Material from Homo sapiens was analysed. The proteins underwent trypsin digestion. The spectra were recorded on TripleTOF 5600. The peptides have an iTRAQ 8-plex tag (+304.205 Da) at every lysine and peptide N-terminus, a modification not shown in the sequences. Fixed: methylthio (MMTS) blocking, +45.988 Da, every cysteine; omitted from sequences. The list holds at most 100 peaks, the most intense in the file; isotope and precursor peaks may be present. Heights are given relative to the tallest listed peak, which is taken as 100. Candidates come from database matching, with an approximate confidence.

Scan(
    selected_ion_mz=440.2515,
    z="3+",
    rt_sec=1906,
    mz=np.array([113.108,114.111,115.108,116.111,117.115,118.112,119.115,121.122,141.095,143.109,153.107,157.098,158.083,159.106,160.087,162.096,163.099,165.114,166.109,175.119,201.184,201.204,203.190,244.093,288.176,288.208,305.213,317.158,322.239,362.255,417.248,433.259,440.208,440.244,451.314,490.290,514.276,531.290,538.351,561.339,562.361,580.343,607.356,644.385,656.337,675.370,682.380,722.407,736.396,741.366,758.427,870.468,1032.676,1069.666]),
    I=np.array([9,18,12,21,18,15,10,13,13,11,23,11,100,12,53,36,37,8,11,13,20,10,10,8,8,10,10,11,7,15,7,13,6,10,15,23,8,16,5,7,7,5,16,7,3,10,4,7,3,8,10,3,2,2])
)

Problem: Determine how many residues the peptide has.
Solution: 9 residues long.

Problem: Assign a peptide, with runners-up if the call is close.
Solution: QGANINEIR, 0.99

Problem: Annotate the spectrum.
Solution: 113.108 reporter ion, 114.111 reporter ion, 115.108 reporter ion, 116.111 reporter ion, 117.115 reporter ion, 118.112 reporter ion, 119.115 reporter ion, 121.122 reporter ion, 175.119 y1, 288.208 y2, 305.213 tag ion, 417.248 y3, 490.290 b2, 531.290 y4, 561.339 b3, 644.385 y5, 675.370 b4, 758.427 y6

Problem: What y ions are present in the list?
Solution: y1, y2, y3, y4, y5 and y6.

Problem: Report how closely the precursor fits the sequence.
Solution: Error in ppm: +1.4 (calculated m/z 440.2509).

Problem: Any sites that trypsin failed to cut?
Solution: No, none.

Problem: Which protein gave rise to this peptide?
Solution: Poly(rC)-binding protein 1 (PCBP1, Q15365), residues 298 to 306.